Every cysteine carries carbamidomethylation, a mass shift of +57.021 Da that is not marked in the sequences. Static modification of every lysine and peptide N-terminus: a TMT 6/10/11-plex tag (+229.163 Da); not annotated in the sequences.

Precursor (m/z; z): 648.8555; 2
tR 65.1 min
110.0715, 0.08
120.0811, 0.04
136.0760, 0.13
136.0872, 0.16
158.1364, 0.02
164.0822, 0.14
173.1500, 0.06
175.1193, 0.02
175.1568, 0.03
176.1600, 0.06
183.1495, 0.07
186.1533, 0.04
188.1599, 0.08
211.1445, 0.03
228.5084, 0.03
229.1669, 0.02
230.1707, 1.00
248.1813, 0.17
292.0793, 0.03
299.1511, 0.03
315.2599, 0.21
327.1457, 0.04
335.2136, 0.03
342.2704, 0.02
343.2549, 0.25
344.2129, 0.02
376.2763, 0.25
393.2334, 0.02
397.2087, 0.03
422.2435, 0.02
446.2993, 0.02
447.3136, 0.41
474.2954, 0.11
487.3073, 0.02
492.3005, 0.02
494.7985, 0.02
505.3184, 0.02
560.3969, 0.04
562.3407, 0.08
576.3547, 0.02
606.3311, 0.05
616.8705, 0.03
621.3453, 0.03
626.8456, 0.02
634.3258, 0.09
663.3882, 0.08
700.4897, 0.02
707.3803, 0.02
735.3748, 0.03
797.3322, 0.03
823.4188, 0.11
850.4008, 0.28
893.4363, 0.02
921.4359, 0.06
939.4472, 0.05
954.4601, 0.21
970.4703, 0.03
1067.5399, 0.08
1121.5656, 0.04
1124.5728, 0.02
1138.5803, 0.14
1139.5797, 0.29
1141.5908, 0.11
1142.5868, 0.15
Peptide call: IMCTDAK
Confidence: 99%
Modifications: only the fixed ones; Calculated monoisotopic mass: 1295.6983 Da; Precursor mass error: -1.4 ppm; Cleavages seen: 6 of 6; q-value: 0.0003; Species: Saccharomyces cerevisiae; Neutral mass: 1295.696 Da
Fragment annotation:
whole tag	230.1707
a1+	315.2599
b1+	343.2549
y1+	376.2763
a2+	446.2993
y2+	447.3136
b2+	474.2954
y3+	562.3407
a3+	606.3311
b3+	634.3258
y4+	663.3882
a4+	707.3803
b4+	735.3748
y5+	823.4188
b5+	850.4008
b6+	921.4359
y6+	954.4601

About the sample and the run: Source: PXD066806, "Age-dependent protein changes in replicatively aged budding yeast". The sample was sourced from Saccharomyces cerevisiae. The sample: strain: BY4743 (diploid); material: isolated nuclei. Digestion: trypsin. MS/MS acquired on Q Exactive.